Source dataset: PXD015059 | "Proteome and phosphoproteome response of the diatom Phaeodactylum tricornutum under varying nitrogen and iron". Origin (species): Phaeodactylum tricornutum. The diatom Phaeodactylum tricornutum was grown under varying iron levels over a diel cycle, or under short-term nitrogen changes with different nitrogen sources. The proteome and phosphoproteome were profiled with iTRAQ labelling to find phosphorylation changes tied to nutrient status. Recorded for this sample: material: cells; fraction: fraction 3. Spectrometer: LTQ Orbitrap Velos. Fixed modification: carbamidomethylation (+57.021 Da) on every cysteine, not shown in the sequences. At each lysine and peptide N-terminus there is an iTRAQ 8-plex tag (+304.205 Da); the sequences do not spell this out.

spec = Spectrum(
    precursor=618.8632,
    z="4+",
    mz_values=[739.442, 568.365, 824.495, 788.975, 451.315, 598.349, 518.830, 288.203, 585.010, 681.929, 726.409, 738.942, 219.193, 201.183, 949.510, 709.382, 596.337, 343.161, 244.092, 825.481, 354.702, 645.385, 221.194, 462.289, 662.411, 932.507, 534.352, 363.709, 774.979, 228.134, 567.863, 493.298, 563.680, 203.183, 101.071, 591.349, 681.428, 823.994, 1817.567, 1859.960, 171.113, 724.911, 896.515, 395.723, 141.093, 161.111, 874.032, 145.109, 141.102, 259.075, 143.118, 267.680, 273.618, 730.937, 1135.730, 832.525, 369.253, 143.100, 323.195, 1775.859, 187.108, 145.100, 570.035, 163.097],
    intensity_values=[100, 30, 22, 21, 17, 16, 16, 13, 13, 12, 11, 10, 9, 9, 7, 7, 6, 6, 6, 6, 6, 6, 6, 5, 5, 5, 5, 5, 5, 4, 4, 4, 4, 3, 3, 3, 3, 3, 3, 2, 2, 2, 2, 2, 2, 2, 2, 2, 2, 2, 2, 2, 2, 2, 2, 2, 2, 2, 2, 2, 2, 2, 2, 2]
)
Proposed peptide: KGEIVVQDVAVQM(+15.99)K 99%
Mods: oxidation on M13
Precursor error: -12.6 ppm
Cleavages seen: 10 of 13
Precursor neutral mass: 2471.424 Da
Residues whose order the peaks leave open: K1-E3, V6-Q7
Assigned peaks: 101.071 imm(Q) | 143.118 int(VA-CO) | 171.113 int(VA) | 228.134 int(VQ) | 244.092 int(QD) | 343.161 int(VQD) | 363.709 y(3)++ | 451.315 y(1)+ | 462.289 b(3)++ | 518.830 b(4)++ | 534.352 y(2)-CH4SO+ | 568.365 b(5)++ | 598.349 y(2)+ | 662.411 y(3)-CH4SO+ | 681.929 b(7)++ | 709.382 y(3)-NH3+ | 726.409 y(3)+ | 730.937 b(8)-NH3++ | 739.442 b(8)++ | 788.975 b(9)++ | 824.495 b(10)++ | 825.481 y(4)+ | 832.525 y(5)-CH4SO+ | 874.032 b(11)++ | 896.515 y(5)+ | 1135.730 b(5)+